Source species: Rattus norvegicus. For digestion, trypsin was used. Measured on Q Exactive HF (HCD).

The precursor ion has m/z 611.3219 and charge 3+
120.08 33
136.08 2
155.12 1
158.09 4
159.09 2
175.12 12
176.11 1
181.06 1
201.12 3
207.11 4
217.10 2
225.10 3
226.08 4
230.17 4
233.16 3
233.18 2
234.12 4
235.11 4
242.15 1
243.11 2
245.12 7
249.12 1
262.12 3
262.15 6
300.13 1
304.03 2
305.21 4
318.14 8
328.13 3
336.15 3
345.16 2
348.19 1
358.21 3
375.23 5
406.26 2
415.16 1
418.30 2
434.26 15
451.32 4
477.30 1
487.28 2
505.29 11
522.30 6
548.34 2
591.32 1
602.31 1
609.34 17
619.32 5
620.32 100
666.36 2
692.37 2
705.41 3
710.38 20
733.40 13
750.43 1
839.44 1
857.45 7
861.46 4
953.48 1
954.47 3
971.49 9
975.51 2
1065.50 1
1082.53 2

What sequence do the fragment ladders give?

At charge 3+, a precursor m/z of 611.3219 gives a neutral mass of 1830.944 Da.

y ions in order from the C-terminus, measured from water plus a proton (19.018):
y1 175.12: +156.10 = R
y2 262.15: +87.03 = S
y3 375.23: +113.08 = L/I
y4 522.30: +147.07 = F
y5 609.34: +87.04 = S
y6 710.38: +101.04 = T
y7 857.45: +147.07 = F
y8 971.49: +114.04 = N
MH+ - last y ion: 860.46 = an unresolved gap

b fragments, read from the N-terminus, starting with one proton (1.007):
b1 434.26: +433.25 = E with the terminal +304.21
b2 505.29: +71.03 = A
b3 620.32: +115.03 = D
b4 733.40: +113.08 = L/I
b5 861.46: +128.06 = Q
b6 975.51: +114.05 = N

Match = (tmtpro)-EADIQNFTSFISR, mass (calc.) = 1830.944 Da. These steps cannot tell L from I.

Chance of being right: 99%
Peak assignments: {"F immonium": 120.08, "y(1)-17": 158.09, "y(1)": 175.12, "int(IS)": 201.12, "int(SF-28)": 207.11, "int(SF-18)": 217.10, "int(NF-28)": 234.12, "int(SF)": 235.11, "int(IQ)": 242.15, "int(QN)": 243.11, "y(2)-17": 245.12, "int(FT)": 249.12, "int(NF)": 262.12, "y(2)": 262.15, "whole tag": 305.21, "int(FTS-18)": 318.14, "int(FTS)": 336.15, "int(SFI)": 348.19, "y(3)-17": 358.21, "y(3)": 375.23, "a(1)": 406.26, "b(1)": 434.26, "a(2)": 477.30, "b(2)-18": 487.28, "b(2)": 505.29, "y(4)": 522.30, "y(5)-18": 591.32, "b(3)-18": 602.31, "y(5)": 609.34, "b(3)": 620.32, "y(6)-18": 692.37, "a(4)": 705.41, "y(6)": 710.38, "b(4)": 733.40, "y(7)-18": 839.44, "y(7)": 857.45, "b(5)": 861.46, "y(8)-18": 953.48, "y(8)-17": 954.47, "y(8)": 971.49, "b(6)": 975.51, "y(9)-17": 1082.53}